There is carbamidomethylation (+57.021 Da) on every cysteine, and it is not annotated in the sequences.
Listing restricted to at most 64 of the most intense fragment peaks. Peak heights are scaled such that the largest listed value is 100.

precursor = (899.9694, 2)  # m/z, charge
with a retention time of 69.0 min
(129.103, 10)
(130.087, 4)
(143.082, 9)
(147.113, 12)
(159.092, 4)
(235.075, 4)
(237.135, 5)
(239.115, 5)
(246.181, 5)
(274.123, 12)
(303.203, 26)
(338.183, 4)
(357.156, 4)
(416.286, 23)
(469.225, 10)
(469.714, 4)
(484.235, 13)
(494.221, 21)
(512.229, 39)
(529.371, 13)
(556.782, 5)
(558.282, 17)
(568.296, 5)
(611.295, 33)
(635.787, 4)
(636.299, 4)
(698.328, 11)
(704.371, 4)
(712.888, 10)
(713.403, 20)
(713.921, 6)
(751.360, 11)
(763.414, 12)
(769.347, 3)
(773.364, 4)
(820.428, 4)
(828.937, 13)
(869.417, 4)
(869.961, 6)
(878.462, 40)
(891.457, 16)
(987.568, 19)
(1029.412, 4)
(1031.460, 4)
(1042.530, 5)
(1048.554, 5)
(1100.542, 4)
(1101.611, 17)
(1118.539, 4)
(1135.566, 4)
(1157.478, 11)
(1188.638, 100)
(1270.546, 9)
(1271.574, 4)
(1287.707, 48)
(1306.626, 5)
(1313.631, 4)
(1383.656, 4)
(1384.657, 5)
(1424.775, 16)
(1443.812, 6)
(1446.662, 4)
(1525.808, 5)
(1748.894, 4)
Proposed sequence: [Carbamyl]-VMTHVSNGCQLLLGVK, probability 0.99
Mods: carbamylation on the N-terminus | Elemental formula: C76H131N23O23S2 | Calculated mass: 1797.9230 Da | Mass error: +0.7 ppm | Cleavages seen: 14 of 15 | Source protein: Transcription factor JunB (JUNB, P17275) | Position in protein: 328-343 | Organism: Homo sapiens | Residues whose order the peaks leave open: G8-C9
Annotation:
129.10  y1-H2O
130.09  y1-NH3
143.08  b1
147.11  y1
237.14  int HV
239.12  int TH
246.18  y2
274.12  b2
303.20  y3
338.18  int THV
357.16  b3-H2O
416.29  y4
469.23  int MTHV
484.24  a4
494.22  b4-H2O
512.23  b4
529.37  y5
611.30  b5
635.79  b11²⁺
698.33  b6
704.37  y13-NH3²⁺
712.89  y13²⁺
763.41  y14²⁺
820.43  y15-NH3²⁺
828.94  y15²⁺
891.46  precursor-NH3²⁺
987.57  y9
1029.41  b9
1101.61  y10
1157.48  b10
1188.64  y11
1287.71  y12
1383.66  b12
1384.66  b12 isotope
1424.78  y13
1525.81  y14

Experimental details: This sample is of Homo sapiens origin. Experimental condition: strain: U2OS; treatment: hydroxyurea; time: 24 h; extract: His10-SUMO-2 conjugate purification (denaturing). Proteolytic enzyme: trypsin. Note that fragmentation was by HCD.